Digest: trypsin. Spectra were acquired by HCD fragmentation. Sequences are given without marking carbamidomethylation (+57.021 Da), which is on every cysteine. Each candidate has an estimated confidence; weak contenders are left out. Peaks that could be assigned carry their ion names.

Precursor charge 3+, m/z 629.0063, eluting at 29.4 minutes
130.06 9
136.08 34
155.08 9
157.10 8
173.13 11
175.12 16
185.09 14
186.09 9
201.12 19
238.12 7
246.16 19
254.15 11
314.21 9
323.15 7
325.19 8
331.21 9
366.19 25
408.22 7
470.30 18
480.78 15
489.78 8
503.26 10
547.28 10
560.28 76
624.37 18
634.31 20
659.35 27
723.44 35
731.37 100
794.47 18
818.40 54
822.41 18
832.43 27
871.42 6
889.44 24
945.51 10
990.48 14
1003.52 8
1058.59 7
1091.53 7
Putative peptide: no peptide assigned
Observed mass: 1883.997 Da